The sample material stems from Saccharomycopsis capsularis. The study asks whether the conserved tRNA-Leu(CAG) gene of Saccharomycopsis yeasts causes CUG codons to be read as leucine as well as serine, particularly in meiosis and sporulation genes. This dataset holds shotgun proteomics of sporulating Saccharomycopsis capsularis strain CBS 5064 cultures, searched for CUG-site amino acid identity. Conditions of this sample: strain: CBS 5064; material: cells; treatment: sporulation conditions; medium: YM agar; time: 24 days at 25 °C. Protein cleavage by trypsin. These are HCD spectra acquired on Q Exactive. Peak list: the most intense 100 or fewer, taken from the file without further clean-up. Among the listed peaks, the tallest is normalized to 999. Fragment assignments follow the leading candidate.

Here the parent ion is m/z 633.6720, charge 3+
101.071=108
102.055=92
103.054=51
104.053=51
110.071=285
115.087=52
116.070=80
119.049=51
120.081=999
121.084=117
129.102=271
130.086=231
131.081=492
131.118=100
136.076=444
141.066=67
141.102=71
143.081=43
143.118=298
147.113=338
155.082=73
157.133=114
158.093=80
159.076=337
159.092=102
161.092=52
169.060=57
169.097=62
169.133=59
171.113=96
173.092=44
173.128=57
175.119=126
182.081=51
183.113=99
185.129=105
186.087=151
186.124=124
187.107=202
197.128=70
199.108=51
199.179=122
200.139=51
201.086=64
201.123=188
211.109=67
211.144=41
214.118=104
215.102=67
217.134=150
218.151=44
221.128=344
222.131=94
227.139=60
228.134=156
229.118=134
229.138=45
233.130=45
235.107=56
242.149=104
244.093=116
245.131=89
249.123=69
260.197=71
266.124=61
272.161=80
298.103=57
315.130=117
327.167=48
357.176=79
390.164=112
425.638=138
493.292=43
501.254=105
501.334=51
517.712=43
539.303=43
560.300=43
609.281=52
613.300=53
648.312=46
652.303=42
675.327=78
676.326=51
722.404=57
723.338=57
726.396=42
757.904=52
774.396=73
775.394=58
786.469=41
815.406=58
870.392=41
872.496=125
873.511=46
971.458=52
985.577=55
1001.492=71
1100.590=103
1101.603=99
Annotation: y1 +K = 147.113; y2 +L = 260.197; y4 +QL = 501.334; y7 +SFH = 872.496; y8 +L = 985.577; y8²⁺ = 493.292; y9 +D = 1100.590; b2 +SA = 159.076; b3 +L = 272.161; y1-H2O = 129.102; y1-NH3 = 130.086; b2-H2O = 141.066; a2 = 131.081; internal-NAE = 315.130; Q immonium = 101.071; E immonium = 102.055; H immonium = 110.071; F immonium = 120.081; F immonium iso1 = 121.084
Candidate sequences:
1. SALNAENVDLSFHQLLK (99%)
Monoisotopic mass: 1897.9898 Da | Mass error: +2.3 ppm | Bonds covered: 8 of 16 | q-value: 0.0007 | Protein match: Rab family GTPase (DASC09_030390, A0AAV5QMN9) | Residues the ladder does not order: S1-A2, N4-V8, S11-H13, Q14-L15